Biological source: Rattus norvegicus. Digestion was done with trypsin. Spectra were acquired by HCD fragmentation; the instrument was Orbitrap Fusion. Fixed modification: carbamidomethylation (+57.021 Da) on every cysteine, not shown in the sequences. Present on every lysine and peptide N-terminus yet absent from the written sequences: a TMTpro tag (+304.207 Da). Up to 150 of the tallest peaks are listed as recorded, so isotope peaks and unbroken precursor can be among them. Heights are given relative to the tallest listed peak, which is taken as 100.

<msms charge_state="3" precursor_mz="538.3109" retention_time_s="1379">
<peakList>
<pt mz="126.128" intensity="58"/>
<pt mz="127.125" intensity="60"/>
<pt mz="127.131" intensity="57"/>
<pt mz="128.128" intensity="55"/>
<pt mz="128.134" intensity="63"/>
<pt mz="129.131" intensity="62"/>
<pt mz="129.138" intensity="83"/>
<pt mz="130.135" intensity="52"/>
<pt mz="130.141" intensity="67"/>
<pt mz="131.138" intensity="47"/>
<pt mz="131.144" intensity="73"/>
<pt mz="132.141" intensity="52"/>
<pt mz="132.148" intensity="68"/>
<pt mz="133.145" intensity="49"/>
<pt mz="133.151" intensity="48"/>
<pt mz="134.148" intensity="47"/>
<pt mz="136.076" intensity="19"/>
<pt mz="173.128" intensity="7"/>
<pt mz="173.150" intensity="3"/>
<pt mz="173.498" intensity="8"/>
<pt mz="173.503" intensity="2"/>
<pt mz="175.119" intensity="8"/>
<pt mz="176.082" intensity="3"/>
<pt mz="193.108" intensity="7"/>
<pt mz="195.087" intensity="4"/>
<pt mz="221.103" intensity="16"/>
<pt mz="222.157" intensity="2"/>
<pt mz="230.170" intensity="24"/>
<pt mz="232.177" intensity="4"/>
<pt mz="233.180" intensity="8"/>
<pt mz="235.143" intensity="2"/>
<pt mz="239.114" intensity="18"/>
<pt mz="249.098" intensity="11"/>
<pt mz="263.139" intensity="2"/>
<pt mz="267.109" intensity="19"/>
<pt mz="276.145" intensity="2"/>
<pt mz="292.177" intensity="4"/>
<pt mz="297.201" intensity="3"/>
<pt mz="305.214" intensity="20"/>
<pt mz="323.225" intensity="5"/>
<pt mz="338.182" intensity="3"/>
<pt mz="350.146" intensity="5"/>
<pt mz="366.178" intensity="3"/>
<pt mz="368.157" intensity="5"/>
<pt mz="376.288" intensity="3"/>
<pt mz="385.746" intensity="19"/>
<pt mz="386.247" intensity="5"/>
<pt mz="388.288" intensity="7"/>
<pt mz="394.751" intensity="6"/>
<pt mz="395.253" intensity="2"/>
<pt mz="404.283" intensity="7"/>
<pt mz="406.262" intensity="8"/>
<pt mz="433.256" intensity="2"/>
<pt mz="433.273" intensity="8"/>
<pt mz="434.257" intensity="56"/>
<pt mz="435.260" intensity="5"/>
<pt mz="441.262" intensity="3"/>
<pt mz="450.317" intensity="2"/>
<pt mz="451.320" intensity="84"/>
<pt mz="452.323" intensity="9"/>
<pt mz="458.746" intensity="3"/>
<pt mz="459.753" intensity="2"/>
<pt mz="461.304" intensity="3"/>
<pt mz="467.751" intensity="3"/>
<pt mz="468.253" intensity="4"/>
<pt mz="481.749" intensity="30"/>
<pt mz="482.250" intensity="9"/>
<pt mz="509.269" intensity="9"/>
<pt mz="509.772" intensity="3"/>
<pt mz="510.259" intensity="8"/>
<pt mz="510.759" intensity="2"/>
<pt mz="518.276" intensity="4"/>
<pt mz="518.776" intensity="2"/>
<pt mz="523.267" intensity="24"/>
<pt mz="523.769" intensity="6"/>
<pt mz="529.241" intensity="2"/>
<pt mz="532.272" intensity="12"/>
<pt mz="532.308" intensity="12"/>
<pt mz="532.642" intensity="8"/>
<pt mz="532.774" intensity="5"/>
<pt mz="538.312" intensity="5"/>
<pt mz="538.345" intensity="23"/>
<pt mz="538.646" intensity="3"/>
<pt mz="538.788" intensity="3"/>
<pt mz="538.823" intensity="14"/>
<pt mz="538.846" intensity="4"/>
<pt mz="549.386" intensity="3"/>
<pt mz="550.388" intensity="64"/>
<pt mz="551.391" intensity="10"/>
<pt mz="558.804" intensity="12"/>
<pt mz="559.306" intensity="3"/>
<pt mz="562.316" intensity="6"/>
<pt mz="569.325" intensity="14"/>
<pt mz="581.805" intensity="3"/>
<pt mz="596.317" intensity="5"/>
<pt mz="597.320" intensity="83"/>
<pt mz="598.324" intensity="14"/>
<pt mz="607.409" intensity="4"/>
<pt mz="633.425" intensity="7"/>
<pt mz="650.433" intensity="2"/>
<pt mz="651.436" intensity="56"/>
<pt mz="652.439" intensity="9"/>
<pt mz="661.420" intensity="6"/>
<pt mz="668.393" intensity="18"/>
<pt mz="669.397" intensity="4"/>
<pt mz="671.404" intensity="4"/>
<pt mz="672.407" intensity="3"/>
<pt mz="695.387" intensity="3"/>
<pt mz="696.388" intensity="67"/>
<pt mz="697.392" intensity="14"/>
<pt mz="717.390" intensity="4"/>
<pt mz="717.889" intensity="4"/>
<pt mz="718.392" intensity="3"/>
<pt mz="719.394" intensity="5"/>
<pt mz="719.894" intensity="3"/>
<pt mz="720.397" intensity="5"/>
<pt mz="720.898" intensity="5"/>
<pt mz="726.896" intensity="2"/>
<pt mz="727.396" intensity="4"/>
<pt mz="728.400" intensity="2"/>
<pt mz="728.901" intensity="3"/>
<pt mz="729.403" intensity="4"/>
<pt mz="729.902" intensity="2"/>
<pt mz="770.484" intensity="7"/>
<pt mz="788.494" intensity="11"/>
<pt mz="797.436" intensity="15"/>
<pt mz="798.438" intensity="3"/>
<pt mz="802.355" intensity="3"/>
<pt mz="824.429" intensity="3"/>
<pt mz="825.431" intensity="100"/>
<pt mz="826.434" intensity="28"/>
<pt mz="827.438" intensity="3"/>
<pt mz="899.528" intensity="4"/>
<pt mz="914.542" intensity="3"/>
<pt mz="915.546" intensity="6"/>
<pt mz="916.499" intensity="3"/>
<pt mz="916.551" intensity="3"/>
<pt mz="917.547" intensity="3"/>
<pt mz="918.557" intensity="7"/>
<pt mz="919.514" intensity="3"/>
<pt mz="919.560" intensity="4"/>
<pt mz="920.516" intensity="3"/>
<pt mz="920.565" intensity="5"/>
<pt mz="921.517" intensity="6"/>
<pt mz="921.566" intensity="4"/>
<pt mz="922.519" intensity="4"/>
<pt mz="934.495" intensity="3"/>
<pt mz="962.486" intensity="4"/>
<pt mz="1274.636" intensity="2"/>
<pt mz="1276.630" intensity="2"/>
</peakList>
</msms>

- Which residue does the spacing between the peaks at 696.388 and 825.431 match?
  Delta = 129.043; match: glutamate (E) (residue mass 129.043).

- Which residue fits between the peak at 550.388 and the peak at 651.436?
  Subtraction gives 101.048, which matches the residue mass of threonine (T) (101.048).

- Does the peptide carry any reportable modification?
  No, none.

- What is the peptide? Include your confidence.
  * EYVEHTVK: almost certain, 99%

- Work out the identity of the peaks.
  reporter 126.128 | reporter 127.125 | reporter 127.131 | reporter 128.128 | reporter 128.134 | reporter 129.131 | reporter 129.138 | reporter 130.135 | reporter 130.141 | reporter 131.138 | reporter 131.144 | reporter 132.141 | reporter 132.148 | reporter 133.145 | reporter 133.151 | reporter 134.148 | Y immonium 136.076 | int. HT-H2O 221.103 | int. YV-CO 235.143 | int. HT 239.114 | int. EH-H2O 249.098 | int. YV 263.139 | int. EH 267.109 | intact tag 305.214 | int. HTV 338.182 | int. EHT-H2O 350.146 | int. VEH 366.178 | int. EHT 368.157 | y4-H2O++ 385.746 | y4-H2O++ isotope 386.247 | y4++ 394.751 | y4++ isotope 395.253 | a1 406.262 | b1 434.257 | b1 isotope 435.260 | y1 451.320 | y1 isotope 452.323 | b5++ 481.749 | b5++ isotope 482.250 | b6-H2O++ 523.267 | b6-H2O++ isotope 523.769 | int. YVEH 529.241 | b6++ 532.272 | precursor-H2O+++ 532.308 | precursor-H2O+++ isotope 532.642 | b6++ isotope 532.774 | precursor+++ 538.312 | precursor+++ isotope 538.646 | y2 550.388 | y2 isotope 551.391 | a2 569.325 | b7++ 581.805 | b2 597.320 | b2 isotope 598.324 | y3-H2O 633.425 | y3 651.436 | y3 isotope 652.439 | a3 668.393 | a3 isotope 669.397 | b3 696.388 | b3 isotope 697.392 | y4-H2O 770.484 | y4 788.494 | a4 797.436 | a4 isotope 798.438 | b4 825.431 | b4 isotope 826.434 | b4 2nd isotope 827.438 | y5-H2O 899.528 | a5 934.495 | b5 962.486

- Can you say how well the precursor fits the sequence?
  The mass error is -0.5 ppm, as the calculated m/z is 538.3112.

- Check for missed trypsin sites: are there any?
  No.

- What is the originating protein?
  DnaJ homolog subfamily C member 8 (Dnajc8, Q642C0), residues 128 to 135.

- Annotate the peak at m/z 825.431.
  m/z 825.431 is labelled b4, which refers to the first 4 residues (EYVE), charge 1+.